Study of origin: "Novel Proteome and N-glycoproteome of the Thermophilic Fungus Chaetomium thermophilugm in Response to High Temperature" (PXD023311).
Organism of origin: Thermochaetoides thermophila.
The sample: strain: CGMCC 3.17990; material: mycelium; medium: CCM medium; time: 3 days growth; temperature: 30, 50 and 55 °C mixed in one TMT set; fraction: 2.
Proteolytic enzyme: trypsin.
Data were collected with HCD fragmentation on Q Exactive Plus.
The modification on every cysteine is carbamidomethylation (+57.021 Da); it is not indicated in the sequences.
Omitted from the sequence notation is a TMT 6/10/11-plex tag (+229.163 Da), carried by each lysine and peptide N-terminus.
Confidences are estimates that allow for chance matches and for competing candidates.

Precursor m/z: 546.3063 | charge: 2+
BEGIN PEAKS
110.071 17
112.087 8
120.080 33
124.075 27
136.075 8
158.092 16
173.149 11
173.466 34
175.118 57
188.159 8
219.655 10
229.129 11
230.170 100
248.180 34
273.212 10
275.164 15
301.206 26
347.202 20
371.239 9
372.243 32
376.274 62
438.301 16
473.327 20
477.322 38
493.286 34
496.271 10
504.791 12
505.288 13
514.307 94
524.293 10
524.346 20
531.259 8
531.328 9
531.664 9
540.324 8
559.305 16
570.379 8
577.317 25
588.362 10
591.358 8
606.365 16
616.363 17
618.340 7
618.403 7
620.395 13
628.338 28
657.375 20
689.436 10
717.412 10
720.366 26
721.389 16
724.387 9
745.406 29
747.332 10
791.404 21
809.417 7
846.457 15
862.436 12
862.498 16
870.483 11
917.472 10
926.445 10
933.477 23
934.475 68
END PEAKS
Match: AAPFETAR (0.99)
Modifications: only the fixed ones; Molecular formula: C46[13C]4H79N12[15N]O14; Error: +0.6 ppm; Protein's organism: Chaetomium thermophilum; Precursor neutral mass: 1090.598 Da
Assignments: 112.087 = imm(R-17), 120.080 = imm(F), 158.092 = y1-17, 175.118 = y1, 229.129 = y2-17, 230.170 = intact tag, 273.212 = a1, 301.206 = b1, 347.202 = y3, 372.243 = b2, 616.363 = b4, 717.412 = a5, 720.366 = y6, 745.406 = b5, 791.404 = y7, 846.457 = b6